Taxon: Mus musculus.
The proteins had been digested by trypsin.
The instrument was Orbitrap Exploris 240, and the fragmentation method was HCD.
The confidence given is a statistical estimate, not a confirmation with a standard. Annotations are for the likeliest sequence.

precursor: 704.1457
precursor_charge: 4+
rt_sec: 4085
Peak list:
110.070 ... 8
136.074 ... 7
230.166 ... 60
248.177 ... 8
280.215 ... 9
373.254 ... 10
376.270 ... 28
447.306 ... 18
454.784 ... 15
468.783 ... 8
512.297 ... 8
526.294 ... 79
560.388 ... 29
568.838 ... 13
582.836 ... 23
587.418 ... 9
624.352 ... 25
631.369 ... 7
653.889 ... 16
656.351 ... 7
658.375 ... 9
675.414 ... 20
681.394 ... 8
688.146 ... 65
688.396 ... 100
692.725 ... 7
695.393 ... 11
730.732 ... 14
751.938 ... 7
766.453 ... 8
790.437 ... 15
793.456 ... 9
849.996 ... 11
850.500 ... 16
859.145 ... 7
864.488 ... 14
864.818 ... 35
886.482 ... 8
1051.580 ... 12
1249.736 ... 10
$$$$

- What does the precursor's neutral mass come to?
  Evaluating 4 × (m/z − 1.00728) gives 2812.554 Da.

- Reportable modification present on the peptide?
  Yes, a TMT 6/10/11-plex tag on the N-terminus, a TMT 6/10/11-plex tag on K1, oxidation on M6, a TMT 6/10/11-plex tag on K10 and a TMT 6/10/11-plex tag on K15.

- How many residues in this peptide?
  The peptide is 15 residues long.

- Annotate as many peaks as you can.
  - prec-CH4SO^4 isotope, 688.396
- b4^2, 526.294
- prec-CH4SO^4, 688.146
- tag ion, 230.166
- y3, 560.388
- y1, 376.270
- b5^2, 582.836
- y4, 675.414
- y2, 447.306
- y5, 790.437
- b4, 1051.580
- y8^2, 695.393
- b1, 587.418
- b3^2, 468.783
- y9^2, 751.938
- Imm-Y, 136.074
- y7^2, 631.369
- b6^2, 656.351

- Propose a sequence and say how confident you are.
  [+229.1629]-K[+229.1629]WYDLM[+15.9949]IQNK[+229.1629]DDLAK[+229.1629] (confidence 99%)

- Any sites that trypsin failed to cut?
  2, located after K1 and K10.

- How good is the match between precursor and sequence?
  Expected m/z 704.1565; deviation -15.3 ppm.